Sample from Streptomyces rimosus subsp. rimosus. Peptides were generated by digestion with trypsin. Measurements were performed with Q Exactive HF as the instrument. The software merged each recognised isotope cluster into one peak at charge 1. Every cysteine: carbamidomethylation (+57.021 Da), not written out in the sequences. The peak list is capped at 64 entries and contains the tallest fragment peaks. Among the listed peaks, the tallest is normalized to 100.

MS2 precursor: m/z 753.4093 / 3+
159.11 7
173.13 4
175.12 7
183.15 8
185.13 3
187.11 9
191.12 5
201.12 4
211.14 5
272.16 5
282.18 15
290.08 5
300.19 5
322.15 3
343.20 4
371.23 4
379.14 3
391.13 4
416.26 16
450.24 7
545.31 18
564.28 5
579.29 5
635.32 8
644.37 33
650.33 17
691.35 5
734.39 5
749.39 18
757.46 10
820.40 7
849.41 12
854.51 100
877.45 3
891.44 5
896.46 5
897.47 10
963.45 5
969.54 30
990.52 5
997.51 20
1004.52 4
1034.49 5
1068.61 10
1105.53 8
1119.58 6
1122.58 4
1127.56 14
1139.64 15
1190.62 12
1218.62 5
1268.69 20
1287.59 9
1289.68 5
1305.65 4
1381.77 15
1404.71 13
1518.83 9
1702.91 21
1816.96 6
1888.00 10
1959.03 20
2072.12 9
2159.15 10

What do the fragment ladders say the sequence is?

The neutral mass is 2257.206 Da for the 3+ precursor at m/z 753.4093.

The y ladder begins at 19.018 (water plus a proton) and is read from the C-terminus:
y1 175.12: +156.10 = R
y? 416.26: +241.14 = a gap (could be L/I + Q, in either order)
y? 545.31: +129.05 = E
y? 644.37: +99.06 = V
y? 757.46: +113.09 = L/I
y? 854.51: +97.05 = P
y? 969.54: +115.03 = D
y? 1068.61: +99.07 = V
y? 1139.64: +71.03 = A
y? 1268.69: +129.05 = E
y? 1381.77: +113.08 = L/I
y? 1518.83: +137.06 = H
y? 1702.91: +184.08 = a gap (could be P + S, in either order)
y? 1816.96: +114.05 = N
y? 1888.00: +71.04 = A
y? 1959.03: +71.03 = A
y? 2072.12: +113.09 = L/I
y? 2159.15: +87.03 = S
Remaining mass between the last y ion and MH+: 99.06 = V

With a proton (1.007) as the starting point, the b ladder from the N-terminus reads:
b2 187.11: +186.10 = a gap (could be S + V, in either order)
b3 300.19: +113.08 = L/I
b4 371.23: +71.04 = A
b? 877.45: +506.22 = an unassigned stretch
b? 1119.58: +242.13 = a gap (could be E + L/I, or K + N, in either order)
b? 1190.62: +71.04 = A
b? 1289.68: +99.06 = V
b? 1404.71: +115.03 = D

The steps fix VSLAAN<184.08>HLEAVDPLVE<241.14>R, where a mass stands for residues that they leave open. Read L as L or I.

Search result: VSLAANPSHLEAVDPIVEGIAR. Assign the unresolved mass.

- PS: calculated 184.085, observed 184.08
- GIA: calculated 241.143, observed 241.14
Total: 2257.207 Da calculated, 2257.206 Da from the precursor.

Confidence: confident, 99%
Peak identities:
ion	m/z
y1	175.12
y4	416.26
y5	545.31
y6	644.37
y7	757.46
y8	854.51
y9	969.54
y10	1068.61
y11	1139.64
y12	1268.69
y13	1381.77
y14	1518.83
y16	1702.91
y17	1816.96
y18	1888.00
y19	1959.03
y20	2072.12
y21	2159.15
b2	187.11
b3	300.19
b4	371.23
b9	877.45
b11	1119.58
b12	1190.62
b13	1289.68
b14	1404.71
b3-H2O	282.18
a2	159.11
internal SL-CO	173.13
internal PI-CO	183.15
internal LA	185.13
internal SL	201.12
internal PI	211.14
internal SLA	272.16
internal PSH	322.15
internal SLAA	343.20
internal PSHLE	564.28
internal PSHLEA	635.32